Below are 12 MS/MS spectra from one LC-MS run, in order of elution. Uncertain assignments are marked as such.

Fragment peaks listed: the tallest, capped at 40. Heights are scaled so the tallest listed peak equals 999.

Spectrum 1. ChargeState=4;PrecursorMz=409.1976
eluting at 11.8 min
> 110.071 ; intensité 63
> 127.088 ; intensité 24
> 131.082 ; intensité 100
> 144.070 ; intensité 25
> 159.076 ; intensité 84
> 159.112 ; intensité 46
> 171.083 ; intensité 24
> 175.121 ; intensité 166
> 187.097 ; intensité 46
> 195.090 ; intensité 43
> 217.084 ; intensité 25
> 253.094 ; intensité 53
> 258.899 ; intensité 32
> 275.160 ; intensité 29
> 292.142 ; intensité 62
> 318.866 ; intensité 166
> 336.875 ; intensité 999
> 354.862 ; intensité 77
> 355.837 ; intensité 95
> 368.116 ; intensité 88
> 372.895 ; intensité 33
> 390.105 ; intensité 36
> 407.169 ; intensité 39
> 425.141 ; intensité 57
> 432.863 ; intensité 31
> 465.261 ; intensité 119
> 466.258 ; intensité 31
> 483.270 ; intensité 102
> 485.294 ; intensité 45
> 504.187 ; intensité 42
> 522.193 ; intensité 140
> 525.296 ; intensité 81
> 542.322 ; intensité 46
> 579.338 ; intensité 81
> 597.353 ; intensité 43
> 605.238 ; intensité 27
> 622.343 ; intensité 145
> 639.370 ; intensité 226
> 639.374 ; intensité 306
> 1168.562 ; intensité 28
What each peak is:
m/z 175.12: y1 +R
m/z 485.29: y4 +PGR
m/z 542.32: y5 +G
m/z 639.37: y6 +P
m/z 525.30: y5-NH3
m/z 622.34: y6-NH3
m/z 159.11: a2
m/z 292.14: PGH internal
m/z 407.17: PGHD internal
m/z 425.14: GHDD internal
m/z 522.19: PGHDD internal
m/z 110.07: imm. H
Ranking:
  VSADTPGHDDPGPGRR | 90%
Molecular formula: C66H104N24O25
Explained intensity: 29%

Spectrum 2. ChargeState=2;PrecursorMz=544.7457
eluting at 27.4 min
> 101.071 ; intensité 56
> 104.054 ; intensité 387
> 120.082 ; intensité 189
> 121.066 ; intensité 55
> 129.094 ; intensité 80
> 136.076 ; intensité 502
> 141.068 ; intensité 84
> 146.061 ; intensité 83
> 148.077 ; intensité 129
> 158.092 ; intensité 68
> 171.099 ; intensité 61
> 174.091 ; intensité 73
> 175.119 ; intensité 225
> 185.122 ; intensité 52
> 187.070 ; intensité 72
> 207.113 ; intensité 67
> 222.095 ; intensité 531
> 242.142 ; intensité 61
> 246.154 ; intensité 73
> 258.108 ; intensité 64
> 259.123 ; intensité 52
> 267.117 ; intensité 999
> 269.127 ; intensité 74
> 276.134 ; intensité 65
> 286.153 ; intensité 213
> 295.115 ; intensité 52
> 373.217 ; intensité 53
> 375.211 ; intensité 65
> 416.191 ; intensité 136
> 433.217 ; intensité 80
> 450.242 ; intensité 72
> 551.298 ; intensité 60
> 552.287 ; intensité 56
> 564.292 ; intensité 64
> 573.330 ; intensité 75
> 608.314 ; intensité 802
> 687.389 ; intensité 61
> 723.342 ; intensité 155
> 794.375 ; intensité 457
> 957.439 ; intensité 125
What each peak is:
m/z 175.12: y1 +R
m/z 450.24: y3 +FQ
m/z 551.30: y4 +T
m/z 608.31: y5 +G
m/z 723.34: y6 +D
m/z 794.38: y7 +A
m/z 957.44: y8 +Y
m/z 295.12: b2 +MY
m/z 158.09: y1-NH3
m/z 286.15: y2-NH3
m/z 433.22: y3-NH3
m/z 267.12: a2
m/z 187.07: AD internal
m/z 276.13: FQ internal
m/z 101.07: imm. Q
m/z 104.05: imm. M
m/z 120.08: imm. F
m/z 136.08: imm. Y
Ranking:
  MYADGTFQR | 99%
Molecular formula: C47H69N13O15S
Explained intensity: 69%

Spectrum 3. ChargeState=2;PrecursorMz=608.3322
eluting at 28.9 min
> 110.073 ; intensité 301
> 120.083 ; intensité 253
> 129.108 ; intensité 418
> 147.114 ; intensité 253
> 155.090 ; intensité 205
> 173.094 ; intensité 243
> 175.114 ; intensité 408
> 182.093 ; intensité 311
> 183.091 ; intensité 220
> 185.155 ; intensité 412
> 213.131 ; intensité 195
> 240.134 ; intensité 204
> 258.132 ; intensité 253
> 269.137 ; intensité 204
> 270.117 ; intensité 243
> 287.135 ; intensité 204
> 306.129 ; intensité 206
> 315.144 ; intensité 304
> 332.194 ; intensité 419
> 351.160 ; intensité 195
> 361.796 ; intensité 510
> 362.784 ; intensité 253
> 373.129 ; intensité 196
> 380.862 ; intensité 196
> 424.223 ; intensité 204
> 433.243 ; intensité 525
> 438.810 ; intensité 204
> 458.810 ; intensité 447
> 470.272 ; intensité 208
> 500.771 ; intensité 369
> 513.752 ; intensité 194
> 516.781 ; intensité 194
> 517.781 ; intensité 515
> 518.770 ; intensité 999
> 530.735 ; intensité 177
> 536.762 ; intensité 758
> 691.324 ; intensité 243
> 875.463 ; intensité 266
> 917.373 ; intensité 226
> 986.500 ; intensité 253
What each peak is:
m/z 147.11: y1 +K
m/z 332.19: y3 +GQ
m/z 433.24: y4 +T
m/z 691.32: y6 +EE
m/z 875.46: y8 +AI
m/z 986.50: y9-NH3
Ranking:
  VLQAIEETGQK | 90%
Molecular formula: C52H90N14O19
Explained intensity: 16%

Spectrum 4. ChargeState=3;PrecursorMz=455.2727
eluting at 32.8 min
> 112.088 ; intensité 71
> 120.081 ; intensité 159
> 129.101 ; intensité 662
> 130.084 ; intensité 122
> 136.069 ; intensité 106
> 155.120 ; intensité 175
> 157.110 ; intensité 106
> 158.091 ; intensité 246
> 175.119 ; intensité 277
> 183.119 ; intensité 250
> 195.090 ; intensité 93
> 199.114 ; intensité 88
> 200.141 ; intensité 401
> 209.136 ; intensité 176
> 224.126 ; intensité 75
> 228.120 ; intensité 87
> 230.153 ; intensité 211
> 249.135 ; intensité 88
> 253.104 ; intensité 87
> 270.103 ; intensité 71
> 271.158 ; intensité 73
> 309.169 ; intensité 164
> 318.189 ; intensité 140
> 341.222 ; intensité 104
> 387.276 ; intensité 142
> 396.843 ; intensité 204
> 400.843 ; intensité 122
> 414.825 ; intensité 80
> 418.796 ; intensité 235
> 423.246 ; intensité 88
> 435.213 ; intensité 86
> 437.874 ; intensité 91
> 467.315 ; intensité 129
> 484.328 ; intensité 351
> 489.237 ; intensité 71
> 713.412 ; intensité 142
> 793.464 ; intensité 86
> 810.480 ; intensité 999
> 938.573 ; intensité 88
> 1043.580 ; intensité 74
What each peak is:
m/z 175.12: y1 +R
m/z 387.28: y3 +VL
m/z 484.33: y4 +P
m/z 810.48: y7 +PTQ
m/z 938.57: y8 +K
m/z 158.09: y1-NH3
m/z 793.46: y7-NH3
m/z 200.14: a2
m/z 112.09: imm. R-NH3
Ranking:
  NLPTKPTQPVLR | 90%
Molecular formula: C61H106N18O17
Explained intensity: 38%

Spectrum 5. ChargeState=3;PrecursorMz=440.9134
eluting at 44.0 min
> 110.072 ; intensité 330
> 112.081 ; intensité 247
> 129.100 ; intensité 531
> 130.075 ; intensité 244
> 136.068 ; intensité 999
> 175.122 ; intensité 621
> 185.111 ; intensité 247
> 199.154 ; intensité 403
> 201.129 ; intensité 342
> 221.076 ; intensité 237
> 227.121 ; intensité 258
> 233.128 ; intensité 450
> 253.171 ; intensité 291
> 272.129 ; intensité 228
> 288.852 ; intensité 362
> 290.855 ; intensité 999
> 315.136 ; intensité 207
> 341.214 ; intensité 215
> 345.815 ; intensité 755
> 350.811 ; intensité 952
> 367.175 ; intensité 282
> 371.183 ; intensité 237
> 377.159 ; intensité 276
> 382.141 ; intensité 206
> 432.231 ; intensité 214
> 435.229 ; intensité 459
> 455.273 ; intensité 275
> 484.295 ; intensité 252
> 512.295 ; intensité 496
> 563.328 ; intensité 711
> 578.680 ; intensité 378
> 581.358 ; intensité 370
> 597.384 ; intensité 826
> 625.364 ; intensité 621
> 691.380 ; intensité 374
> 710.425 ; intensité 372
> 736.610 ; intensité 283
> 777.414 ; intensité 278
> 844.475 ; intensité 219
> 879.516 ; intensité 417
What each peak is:
m/z 175.12: y1 +R
m/z 581.36: y5
m/z 625.36: b6
m/z 233.13: y4-NH3²⁺
m/z 110.07: imm. H
Ranking:
  ILAEPTDVHLGR | 60%

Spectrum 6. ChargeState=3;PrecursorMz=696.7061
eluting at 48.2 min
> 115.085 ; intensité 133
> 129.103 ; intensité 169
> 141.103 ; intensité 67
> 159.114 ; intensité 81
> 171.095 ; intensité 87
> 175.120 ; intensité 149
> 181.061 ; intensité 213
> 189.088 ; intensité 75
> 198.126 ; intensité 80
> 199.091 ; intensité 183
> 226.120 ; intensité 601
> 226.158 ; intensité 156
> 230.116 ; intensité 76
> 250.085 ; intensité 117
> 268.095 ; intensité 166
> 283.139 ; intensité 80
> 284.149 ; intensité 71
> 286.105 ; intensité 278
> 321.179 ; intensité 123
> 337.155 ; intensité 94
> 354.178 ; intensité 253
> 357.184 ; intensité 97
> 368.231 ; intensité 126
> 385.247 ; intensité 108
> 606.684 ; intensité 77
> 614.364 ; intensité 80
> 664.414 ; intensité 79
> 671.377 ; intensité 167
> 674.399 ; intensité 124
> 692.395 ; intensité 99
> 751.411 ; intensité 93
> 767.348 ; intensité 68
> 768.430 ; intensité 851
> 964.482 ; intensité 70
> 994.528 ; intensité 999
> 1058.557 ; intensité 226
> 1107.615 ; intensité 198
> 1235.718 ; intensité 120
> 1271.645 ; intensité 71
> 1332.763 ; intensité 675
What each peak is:
m/z 175.12: y1 +R
m/z 614.36: y5
m/z 671.38: y6 +G
m/z 768.43: y7 +P
m/z 994.53: y9 +PE
m/z 1107.62: y10 +L
m/z 1235.72: y11 +K
m/z 1332.76: y12 +P
m/z 368.23: y3-NH3
m/z 751.41: y7-NH3
m/z 286.11: b3-H2O
m/z 964.48: b9-NH3
m/z 189.09: a2
m/z 226.12: PQ internal
m/z 283.14: PGQ internal
m/z 354.18: PQQ internal
Ranking:
  ESSVPQQPKLPEPGQTPIR | 90%
Molecular formula: C91H150N26O30
Explained intensity: 64%

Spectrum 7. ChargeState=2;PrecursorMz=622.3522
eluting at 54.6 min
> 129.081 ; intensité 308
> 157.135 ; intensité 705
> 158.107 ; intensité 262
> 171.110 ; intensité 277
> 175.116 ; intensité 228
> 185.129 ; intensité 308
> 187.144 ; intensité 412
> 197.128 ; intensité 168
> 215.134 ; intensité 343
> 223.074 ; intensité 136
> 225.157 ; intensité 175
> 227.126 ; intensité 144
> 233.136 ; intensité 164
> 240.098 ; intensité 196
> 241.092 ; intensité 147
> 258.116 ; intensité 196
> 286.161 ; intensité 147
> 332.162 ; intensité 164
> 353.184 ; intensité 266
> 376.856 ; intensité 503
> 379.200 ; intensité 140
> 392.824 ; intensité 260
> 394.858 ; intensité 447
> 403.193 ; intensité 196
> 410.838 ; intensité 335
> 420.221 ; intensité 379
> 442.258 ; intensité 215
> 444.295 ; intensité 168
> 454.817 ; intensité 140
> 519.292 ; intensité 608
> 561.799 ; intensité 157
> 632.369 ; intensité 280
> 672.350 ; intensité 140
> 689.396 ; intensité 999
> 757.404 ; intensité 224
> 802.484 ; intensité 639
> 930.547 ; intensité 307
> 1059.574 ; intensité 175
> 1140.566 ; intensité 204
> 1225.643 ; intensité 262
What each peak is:
m/z 175.12: y1 +R
m/z 420.22: y4 +ASS
m/z 519.29: y5 +V
m/z 632.37: y6 +L
m/z 689.40: y7 +G
m/z 802.48: y8 +L
m/z 930.55: y9 +Q
m/z 1059.57: y10 +E
m/z 185.13: b2 +AL
m/z 332.16: y3-NH3
m/z 403.19: y4-NH3
m/z 157.14: a2
Ranking:
  ALEQLGLVASSR | 99%
Molecular formula: C53H94N16O18
Explained intensity: 43%

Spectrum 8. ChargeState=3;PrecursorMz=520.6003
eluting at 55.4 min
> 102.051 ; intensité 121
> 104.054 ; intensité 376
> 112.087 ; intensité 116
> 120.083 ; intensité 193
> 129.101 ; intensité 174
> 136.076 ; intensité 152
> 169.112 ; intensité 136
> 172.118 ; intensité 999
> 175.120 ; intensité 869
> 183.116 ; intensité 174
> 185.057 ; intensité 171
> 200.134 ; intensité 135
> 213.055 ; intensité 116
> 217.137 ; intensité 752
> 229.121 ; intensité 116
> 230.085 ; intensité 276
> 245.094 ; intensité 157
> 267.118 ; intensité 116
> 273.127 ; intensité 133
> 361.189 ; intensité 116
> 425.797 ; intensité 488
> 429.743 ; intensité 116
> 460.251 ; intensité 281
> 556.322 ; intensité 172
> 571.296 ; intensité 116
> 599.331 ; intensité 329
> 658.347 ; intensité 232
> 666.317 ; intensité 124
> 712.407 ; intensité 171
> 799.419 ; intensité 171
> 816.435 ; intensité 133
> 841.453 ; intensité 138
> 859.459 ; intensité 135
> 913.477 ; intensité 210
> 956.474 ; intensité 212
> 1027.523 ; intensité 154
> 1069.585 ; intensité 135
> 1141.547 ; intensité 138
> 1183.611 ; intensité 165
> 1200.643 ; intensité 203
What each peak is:
m/z 175.12: y1 +R
m/z 361.19: y3 +AD
m/z 460.25: y4 +V
m/z 429.74: y7²⁺ +EIR
m/z 1200.64: y10 +NLD
m/z 658.35: y11²⁺ +D
m/z 599.33: y5-NH3
m/z 712.41: y6-NH3
m/z 841.45: y7-NH3
m/z 956.47: y8-NH3
m/z 1069.59: y9-NH3
m/z 1183.61: y10-NH3
m/z 217.14: a2
m/z 229.12: ID internal
m/z 104.05: imm. M
m/z 112.09: imm. R-NH3
Ranking:
  MIDNLDEIRVADR | 90%
Molecular formula: C64H110N20O23S
Explained intensity: 47%

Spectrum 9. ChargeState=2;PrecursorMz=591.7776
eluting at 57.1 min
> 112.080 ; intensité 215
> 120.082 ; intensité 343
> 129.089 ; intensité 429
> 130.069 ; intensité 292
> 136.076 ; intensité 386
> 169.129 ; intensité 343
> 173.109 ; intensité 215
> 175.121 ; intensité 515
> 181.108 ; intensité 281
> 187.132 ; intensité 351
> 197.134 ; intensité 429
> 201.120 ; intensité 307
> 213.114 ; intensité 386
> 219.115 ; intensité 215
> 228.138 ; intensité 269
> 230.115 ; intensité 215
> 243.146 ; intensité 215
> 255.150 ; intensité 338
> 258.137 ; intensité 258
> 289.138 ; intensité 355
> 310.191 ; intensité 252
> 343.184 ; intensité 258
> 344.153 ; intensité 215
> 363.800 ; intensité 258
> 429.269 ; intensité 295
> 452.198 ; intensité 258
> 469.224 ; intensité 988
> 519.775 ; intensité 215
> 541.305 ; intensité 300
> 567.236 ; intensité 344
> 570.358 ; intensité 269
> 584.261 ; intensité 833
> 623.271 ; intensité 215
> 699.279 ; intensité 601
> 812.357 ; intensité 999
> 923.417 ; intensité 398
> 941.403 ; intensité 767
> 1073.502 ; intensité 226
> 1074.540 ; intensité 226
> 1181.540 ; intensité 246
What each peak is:
m/z 175.12: y1 +R
m/z 469.22: y3 +YM
m/z 584.26: y4 +D
m/z 699.28: y5 +D
m/z 812.36: y6 +I
m/z 941.40: y7 +E
m/z 289.14: y2-NH3
m/z 452.20: y3-NH3
m/z 136.08: imm. Y
Ranking:
  GAIEIDDYMR | 99%
Molecular formula: C50H79N13O18S
Explained intensity: 39%

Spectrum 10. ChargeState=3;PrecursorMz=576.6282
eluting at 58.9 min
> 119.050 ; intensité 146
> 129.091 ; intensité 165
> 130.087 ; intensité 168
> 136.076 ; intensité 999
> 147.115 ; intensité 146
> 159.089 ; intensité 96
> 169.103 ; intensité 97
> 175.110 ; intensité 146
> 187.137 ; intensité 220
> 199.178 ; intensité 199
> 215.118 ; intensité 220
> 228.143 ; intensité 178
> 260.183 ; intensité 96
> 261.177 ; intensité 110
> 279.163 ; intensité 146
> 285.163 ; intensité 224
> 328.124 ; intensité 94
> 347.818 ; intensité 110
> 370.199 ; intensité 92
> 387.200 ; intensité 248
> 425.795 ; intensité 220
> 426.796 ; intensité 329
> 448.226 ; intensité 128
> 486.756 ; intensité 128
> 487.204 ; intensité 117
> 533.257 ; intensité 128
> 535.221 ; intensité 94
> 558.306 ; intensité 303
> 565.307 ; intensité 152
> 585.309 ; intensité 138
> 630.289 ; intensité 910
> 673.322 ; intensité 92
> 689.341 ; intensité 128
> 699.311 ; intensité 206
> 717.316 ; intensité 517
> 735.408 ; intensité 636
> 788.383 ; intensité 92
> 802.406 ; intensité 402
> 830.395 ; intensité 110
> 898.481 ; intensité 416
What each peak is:
m/z 565.31: y4
m/z 735.41: y6 +GL
m/z 898.48: y7 +Y
m/z 387.20: b3 +RTE
m/z 630.29: b5 +QD
m/z 717.32: b6 +S
m/z 830.40: b7 +I
m/z 699.31: b6-H2O
m/z 802.41: a7
m/z 136.08: imm. Y
Ranking:
  RTEQDSIYGLNLYR | 90%
Molecular formula: C75H118N22O25
Explained intensity: 50%

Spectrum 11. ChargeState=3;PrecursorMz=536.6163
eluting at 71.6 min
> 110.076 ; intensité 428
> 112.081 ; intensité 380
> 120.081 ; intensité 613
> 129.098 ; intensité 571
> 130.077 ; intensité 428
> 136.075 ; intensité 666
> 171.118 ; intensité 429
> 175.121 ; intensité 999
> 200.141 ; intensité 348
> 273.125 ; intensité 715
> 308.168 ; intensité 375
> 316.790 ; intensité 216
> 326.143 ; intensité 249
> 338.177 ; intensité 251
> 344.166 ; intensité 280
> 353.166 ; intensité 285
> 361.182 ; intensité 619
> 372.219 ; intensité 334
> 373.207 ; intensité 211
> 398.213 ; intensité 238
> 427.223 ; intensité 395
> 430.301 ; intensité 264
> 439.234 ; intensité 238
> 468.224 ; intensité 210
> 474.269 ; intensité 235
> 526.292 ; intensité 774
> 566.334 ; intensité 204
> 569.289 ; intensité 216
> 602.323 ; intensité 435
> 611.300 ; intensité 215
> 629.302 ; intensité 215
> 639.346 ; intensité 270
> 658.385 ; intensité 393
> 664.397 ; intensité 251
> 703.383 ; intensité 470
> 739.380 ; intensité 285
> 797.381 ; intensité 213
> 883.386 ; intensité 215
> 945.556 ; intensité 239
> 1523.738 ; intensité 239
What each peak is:
m/z 175.12: y1 +R
m/z 361.18: y3 +AD
m/z 474.27: y4 +L
m/z 602.32: y5 +Q
m/z 703.38: y6 +T
m/z 136.08: imm. Y
Ranking:
  SGQITAYALTQLADR | 90%
Molecular formula: C69H114N20O24
Explained intensity: 23%

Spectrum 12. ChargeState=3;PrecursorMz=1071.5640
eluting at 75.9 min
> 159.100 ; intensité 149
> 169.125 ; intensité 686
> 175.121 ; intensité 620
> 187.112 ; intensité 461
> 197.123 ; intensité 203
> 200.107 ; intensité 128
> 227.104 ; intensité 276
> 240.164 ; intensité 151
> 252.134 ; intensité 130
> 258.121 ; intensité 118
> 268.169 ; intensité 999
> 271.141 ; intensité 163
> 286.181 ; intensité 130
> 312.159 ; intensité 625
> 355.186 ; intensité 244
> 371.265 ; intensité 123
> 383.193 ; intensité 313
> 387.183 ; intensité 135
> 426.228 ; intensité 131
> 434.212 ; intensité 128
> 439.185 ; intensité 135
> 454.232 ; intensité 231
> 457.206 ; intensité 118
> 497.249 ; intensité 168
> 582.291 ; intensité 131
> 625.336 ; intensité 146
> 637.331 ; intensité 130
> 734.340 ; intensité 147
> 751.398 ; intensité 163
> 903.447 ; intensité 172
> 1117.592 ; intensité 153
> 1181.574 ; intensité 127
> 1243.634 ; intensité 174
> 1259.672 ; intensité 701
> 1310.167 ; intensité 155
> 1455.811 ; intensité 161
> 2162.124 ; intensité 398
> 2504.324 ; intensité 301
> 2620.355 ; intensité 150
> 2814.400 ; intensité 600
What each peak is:
m/z 175.12: y1 +R
m/z 637.33: y5
m/z 1259.67: y11
m/z 2162.12: y19
m/z 2814.40: y26
m/z 187.11: b2 +VS
m/z 286.18: b3 +V
m/z 734.34: y6-NH3
m/z 1243.63: y23-NH3²⁺
m/z 268.17: b3-H2O
m/z 271.14: AAQ internal
m/z 312.16: PVD internal
m/z 383.19: PVDA internal
m/z 454.23: PVDAA internal
m/z 582.29: PVDAAQ internal
Ranking:
  VSVIPVDAAQAPTAYQEGRPAIINNSFLDR | 60%

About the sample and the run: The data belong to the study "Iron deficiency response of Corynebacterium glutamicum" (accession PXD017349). Sample organism: Corynebacterium glutamicum ATCC 13032. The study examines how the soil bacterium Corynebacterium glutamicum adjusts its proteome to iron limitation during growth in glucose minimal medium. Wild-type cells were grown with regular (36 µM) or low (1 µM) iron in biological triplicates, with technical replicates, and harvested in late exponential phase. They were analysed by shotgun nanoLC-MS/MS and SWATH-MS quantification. The sample: strain: ATCC 13032; genotype: wild type; material: cells; medium: glucose minimal medium; time: late exponential phase; treatment: regular iron; dose: 36 µM iron. The protease used was trypsin. The instrument used was TripleTOF 6600.